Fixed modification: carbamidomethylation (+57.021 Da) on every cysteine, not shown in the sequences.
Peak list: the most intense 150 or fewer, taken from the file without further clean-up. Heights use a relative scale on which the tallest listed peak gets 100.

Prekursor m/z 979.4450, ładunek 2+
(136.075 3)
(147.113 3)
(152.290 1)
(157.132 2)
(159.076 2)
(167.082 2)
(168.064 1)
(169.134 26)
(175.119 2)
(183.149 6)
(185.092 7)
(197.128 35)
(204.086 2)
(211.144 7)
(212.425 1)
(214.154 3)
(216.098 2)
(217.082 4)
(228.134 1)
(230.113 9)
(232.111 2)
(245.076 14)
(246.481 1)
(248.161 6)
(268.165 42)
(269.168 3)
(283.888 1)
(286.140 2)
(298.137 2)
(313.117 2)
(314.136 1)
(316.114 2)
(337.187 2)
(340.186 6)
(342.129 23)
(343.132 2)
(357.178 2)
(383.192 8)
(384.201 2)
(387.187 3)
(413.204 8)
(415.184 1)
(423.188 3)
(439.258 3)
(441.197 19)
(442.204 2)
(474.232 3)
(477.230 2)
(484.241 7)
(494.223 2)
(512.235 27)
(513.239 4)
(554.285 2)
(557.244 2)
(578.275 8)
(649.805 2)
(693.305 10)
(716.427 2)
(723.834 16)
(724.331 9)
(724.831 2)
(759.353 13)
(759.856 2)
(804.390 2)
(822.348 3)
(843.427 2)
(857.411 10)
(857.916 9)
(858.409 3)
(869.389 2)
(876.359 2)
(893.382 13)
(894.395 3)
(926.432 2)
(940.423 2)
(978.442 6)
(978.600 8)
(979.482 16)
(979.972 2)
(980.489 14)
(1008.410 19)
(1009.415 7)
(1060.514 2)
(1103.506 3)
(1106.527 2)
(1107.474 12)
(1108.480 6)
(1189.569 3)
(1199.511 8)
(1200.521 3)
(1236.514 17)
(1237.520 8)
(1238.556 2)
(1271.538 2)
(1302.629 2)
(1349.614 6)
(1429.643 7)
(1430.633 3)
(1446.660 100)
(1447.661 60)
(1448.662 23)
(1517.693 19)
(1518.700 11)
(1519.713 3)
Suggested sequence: DEPVAPIEVDAEDTNDTK (confidence 0.99)
Chemical formula: C81H128N20O36
Calculated monoisotopic mass: 1956.8800 Da
Precursor mass error: -2.3 ppm
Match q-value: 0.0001
Protein match: Nucleolar protein NOP5 (GL50803_005359, A8BBN0)
Position in protein: 516-533
Measured neutral mass: 1956.875 Da
Order taken from the database: D1-E2, N15-D16
Peak annotations:
147.11,y1
169.13,int PV-CO
183.15,int PI-CO
197.13,int PV
211.14,int PI
216.10,int TN
217.08,a2
245.08,b2
248.16,y2
268.17,int PVA
269.17,int PVA isotope
286.14,int VDA
314.14,a3
316.11,int DAE
340.19,int PIE
342.13,b3
343.13,b3 isotope
413.20,a4
415.18,int EVDA
423.19,b4-H2O
439.26,int PIEV
441.20,b4
442.20,b4 isotope
477.23,y4
484.24,a5
494.22,b5-H2O
512.24,b5
513.24,b5 isotope
554.29,int PIEVD
578.28,y5
693.31,y6
723.83,y13++
724.33,y13++ isotope
724.83,y13++ 2nd isotope
759.35,y14++
759.86,y14++ isotope
822.35,y7
857.41,y16++
857.92,y16++ isotope
876.36,y8-NH3
893.38,y8
1008.41,y9
1009.42,y9 isotope
1107.47,y10
1108.48,y10 isotope
1236.51,y11
1237.52,y11 isotope
1349.61,y12
1429.64,y13-NH3
1446.66,y13
1447.66,y13 isotope
1448.66,y13 2nd isotope
1517.69,y14
1518.70,y14 isotope
1519.71,y14 2nd isotope

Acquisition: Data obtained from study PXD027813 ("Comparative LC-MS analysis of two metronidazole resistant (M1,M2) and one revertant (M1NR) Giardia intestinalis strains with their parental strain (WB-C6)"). The sample under study is from Giardia lamblia ATCC 50803. Proteins were digested with trypsin. How were the spectra acquired? On Q Exactive Plus, using HCD.